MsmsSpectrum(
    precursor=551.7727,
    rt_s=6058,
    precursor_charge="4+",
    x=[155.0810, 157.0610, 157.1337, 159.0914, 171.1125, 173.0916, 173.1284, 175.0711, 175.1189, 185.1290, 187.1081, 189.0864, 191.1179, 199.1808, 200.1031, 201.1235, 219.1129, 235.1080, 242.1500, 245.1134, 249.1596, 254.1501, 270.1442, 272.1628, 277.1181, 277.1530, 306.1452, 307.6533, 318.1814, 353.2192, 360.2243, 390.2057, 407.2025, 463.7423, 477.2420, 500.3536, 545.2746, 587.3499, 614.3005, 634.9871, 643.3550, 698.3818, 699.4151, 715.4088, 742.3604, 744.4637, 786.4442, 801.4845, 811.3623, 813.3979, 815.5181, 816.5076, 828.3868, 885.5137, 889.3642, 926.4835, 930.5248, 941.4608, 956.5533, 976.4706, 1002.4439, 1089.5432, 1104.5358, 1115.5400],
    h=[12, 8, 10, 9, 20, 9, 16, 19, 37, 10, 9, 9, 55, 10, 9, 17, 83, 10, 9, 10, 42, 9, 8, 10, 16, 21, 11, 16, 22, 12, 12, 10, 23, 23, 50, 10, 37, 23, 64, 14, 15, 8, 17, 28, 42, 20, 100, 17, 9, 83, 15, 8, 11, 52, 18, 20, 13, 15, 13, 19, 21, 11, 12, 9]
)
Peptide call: SSQADRDELLYIAQHSQSR (secure, 99%)
Mods: none
Molecular formula: C91H146N30O34
Calculated mass: 2203.0618 Da
Share of listed intensity explained: 36%
Bond coverage: 11 of 18
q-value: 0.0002
Residues whose order the peaks leave open: Q3-E8, Q17-S18
Fragment assignments: {"b2-H2O+": 157.0610, "b2+": 175.0711, "y1+": 175.1189, "y5++": 307.6533, "y3+": 390.2057, "y7++": 407.2025, "y8++": 463.7423, "y4+": 477.2420, "y9++": 545.2746, "y5+": 614.3005, "y6+": 742.3604, "y7+": 813.3979, "b8+": 889.3642, "y8+": 926.4835, "b9+": 1002.4439, "y9+": 1089.5432, "b10+": 1115.5400}

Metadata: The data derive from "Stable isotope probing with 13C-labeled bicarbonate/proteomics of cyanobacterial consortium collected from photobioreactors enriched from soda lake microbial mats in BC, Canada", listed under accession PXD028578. The sample was obtained from Phormidium sp. OSCR. Stable isotope probing with 13C-bicarbonate combined with metaproteomics was used to follow carbon transfer from the cyanobacterium Candidatus Phormidium alkaliphilum to heterotrophic members of an alkaliphilic soda-lake consortium. Cultures from a stirred photobioreactor received 2% 13C bicarbonate under a 16:8 h light:dark cycle. Samples were taken initially and at the end of each day and night over two days. Recorded for this sample: material: cell pellet; treatment: 13C-bicarbonate (2% 13C); setting: stirred photobioreactor, 16:8 h light:dark. The proteins underwent trypsin digestion. Acquired on Q Exactive with HCD.